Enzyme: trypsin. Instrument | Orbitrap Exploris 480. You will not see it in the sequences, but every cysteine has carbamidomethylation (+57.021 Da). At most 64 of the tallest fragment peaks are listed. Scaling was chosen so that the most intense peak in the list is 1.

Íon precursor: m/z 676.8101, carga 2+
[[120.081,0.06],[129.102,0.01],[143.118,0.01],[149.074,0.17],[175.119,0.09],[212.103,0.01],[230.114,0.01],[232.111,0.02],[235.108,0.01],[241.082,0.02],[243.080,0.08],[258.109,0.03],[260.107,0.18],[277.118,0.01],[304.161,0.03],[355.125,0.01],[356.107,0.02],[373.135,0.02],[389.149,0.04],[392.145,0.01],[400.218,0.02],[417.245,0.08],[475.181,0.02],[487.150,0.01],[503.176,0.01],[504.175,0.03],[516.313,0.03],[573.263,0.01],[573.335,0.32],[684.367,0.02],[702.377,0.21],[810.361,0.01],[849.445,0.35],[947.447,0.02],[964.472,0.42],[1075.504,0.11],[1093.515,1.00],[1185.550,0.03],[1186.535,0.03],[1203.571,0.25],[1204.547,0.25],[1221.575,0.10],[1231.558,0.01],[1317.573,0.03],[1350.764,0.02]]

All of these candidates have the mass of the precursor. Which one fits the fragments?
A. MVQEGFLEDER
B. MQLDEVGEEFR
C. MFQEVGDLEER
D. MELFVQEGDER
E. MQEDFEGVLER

The answer is E.

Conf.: 0.99
Peak annotations: {"y9": 1093.515, "y8": 964.472, "y7": 849.445, "y5": 573.335, "y10-NH3": 1204.547, "y10-H2O": 1203.571, "y6": 702.377, "b2": 260.107, "y9-H2O": 1075.504, "y10": 1221.575, "y1": 175.119, "b2-NH3": 243.080, "y3": 417.245, "Imm-F": 120.081, "b3": 389.149, "y2": 304.161, "b4": 504.175, "y4": 516.313, "internal QE": 258.109, "y3-NH3": 400.218, "y6-H2O": 684.367, "y8-NH3": 947.447, "internal QED": 373.135, "a2": 232.111, "internal EDF": 392.145, "internal QED-H2O": 355.125, "b4-NH3": 487.150, "internal QE-CO": 230.114, "internal FE": 277.118}